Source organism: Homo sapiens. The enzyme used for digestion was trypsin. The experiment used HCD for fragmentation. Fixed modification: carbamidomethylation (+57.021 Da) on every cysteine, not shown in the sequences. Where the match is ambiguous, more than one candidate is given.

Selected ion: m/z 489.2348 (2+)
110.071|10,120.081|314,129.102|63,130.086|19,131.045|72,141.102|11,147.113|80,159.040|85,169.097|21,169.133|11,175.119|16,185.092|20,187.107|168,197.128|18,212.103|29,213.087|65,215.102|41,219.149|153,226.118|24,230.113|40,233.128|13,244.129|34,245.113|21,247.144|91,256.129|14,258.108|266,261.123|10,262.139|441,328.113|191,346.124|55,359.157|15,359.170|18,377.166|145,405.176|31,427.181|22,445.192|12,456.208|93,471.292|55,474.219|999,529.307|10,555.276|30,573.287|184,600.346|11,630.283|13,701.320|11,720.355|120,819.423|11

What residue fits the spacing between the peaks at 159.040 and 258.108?
The peaks are 99.068 apart, matching valine (V) with residue mass 99.068.

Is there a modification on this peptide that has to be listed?
Yes. To be listed: carbamylation on the N-terminus.

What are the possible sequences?
#1 (+43.01)-DVFVPDDK (0.99)

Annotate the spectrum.
- y1 +K, 147.113
- y2 +D, 262.139
- y3 +D, 377.166
- y4 +P, 474.219
- y5 +V, 573.287
- y6 +F, 720.355
- y7 +V, 819.423
- b1 +(+43.01)-D, 159.040
- b2 +V, 258.108
- b3 +F, 405.176
- y1-H2O, 129.102
- y1-NH3, 130.086
- y2-H2O, 244.129
- y2-NH3, 245.113
- y3-H2O, 359.157
- y4-H2O, 456.208
- y5-H2O, 555.276
- a1, 131.045
- a2, 230.113
- VP-CO internal, 169.133
- PD-CO internal, 185.092
- VP internal, 197.128
- PD internal, 213.087
- VF-CO internal, 219.149
- VF internal, 247.144
- PDD internal, 328.113
- VPDD internal, 427.181
- Imm-F, 120.081

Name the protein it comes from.
Myosin-7 (MYH7, P12883), residues 36 to 43.